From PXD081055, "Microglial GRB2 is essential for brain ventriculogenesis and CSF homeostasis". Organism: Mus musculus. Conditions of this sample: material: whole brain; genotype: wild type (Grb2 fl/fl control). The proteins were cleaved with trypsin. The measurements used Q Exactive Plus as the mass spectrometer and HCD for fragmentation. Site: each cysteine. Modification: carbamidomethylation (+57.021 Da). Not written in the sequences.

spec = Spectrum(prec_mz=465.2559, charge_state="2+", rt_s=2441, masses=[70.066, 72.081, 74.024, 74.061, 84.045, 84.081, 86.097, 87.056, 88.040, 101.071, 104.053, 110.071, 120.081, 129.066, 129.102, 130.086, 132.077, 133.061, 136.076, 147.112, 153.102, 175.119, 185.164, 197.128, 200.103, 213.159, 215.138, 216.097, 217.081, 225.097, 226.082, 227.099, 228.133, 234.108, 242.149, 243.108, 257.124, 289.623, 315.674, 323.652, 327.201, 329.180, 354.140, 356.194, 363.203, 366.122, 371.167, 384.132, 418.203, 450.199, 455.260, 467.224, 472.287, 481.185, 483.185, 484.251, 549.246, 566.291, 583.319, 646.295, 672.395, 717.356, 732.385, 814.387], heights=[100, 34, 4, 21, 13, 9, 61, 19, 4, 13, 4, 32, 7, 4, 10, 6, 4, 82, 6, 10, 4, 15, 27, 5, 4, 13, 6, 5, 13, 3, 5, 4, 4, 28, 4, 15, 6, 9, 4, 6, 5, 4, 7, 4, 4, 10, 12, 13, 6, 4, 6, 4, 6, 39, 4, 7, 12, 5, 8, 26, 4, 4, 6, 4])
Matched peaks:
72.081,V immonium
74.061,T immonium
84.045,Q-NH3 immonium
86.097,L/I immonium
87.056,N immonium
101.071,Q immonium
133.061,y1+
185.164,a2+
213.159,b2+
216.097,y2-H2O+
217.081,y2-NH3+
234.108,y2+
327.201,b3+
329.180,y3-H2O+
356.194,internal-LNQ
371.167,internal-NQQ
455.260,b4+
484.251,internal-LNQQ
566.291,b5-NH3+
583.319,b5+
717.356,y6+
ID: VLNQQLTN
Confidence in the match: almost certain, 99%
Monoisotopic mass: 928.4978 Da; Precursor mass error: -0.6 ppm; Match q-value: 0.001; Neutral mass: 928.497 Da; Termini: one end was not made by the enzyme; Residues the ladder does not order: V1-L2